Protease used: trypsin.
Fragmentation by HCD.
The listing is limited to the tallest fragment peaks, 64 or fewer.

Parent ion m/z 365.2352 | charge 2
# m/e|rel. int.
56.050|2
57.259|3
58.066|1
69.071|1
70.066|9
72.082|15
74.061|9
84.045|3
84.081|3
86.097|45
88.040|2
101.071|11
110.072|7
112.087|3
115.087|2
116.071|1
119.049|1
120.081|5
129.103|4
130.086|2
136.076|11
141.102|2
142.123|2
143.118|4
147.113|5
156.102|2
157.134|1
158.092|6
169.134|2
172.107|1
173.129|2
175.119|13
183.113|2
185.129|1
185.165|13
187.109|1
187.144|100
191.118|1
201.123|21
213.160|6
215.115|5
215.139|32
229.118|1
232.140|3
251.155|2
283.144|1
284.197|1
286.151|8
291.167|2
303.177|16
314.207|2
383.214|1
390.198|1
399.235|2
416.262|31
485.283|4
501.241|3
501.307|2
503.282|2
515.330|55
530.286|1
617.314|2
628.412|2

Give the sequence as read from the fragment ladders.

The precursor m/z of 365.2352 at charge 2+ translates to a neutral mass of 728.456 Da.

y series from the C-terminal end, starting value H2O + H+ (19.018):
y1 175.119: +156.101 = R
y2 232.140: +57.021 = G
y3 303.177: +71.037 = A
y4 416.262: +113.085 = L/I
y5 515.330: +99.068 = V
y6 628.412: +113.082 = L/I
Gap from the last y ion to MH+: 101.05 = T

Start at 1.007 (a proton) and follow the b series from the N-terminus:
b2 215.139: +214.132 = a gap consistent with L/I + T
b3 314.207: +99.068 = V

Peptide match TLVIAGR; calc. mass 728.454 Da. The masses do not tell L from I, so that choice is not read from the ladders.

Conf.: 99%
Explained peaks: 187.144 a2, 515.330 y5, 86.097 immonium L/I, 215.139 b2, 416.262 y4, 303.177 y3, 72.082 immonium V, 175.119 y1, 185.165 int. LV-CO, 74.061 a1, 286.151 y3-NH3, 213.160 int. LV, 158.092 y1-NH3, 215.115 y2-NH3, 232.140 y2, 112.087 immonium R-NH3, 314.207 b3, 399.235 y4-NH3, 628.412 y6, 284.197 int. VIA, 157.134 int. IA-CO, 185.129 int. IA